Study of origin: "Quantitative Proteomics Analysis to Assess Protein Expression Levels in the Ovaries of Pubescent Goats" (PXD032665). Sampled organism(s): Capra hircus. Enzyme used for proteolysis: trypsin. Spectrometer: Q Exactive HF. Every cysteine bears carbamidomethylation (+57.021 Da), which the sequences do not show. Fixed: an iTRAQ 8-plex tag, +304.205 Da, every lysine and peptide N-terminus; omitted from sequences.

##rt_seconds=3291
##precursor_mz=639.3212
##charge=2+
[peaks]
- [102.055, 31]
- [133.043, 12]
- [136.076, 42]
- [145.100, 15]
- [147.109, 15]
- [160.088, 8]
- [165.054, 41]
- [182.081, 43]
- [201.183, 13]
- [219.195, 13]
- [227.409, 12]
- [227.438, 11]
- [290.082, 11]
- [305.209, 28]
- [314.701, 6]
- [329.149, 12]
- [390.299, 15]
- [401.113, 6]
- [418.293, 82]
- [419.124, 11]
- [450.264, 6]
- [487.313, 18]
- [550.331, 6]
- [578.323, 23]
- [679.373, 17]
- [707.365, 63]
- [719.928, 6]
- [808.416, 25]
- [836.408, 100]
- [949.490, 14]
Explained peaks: y_1 182.081 | y_2 329.149 | b_1 418.293 | b_2 578.323 | b_3 707.365 | b_4 836.408 | b_5 949.490 | a_1 390.299 | a_2 550.331 | a_3 679.373 | a_4 808.416 | immonium E 102.055 | immonium C(cam) 133.043 | immonium Y 136.076 | tag ion 305.209
Top hit: ICEELFY
Match probability: 0.99
Modifications: only the fixed ones
Intensity explained: 73%
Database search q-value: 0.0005
Protein: Phosphomannomutase (PMM2, A0A452FM48)
Precursor neutral mass: 1276.628 Da
Stretches of unproven order: none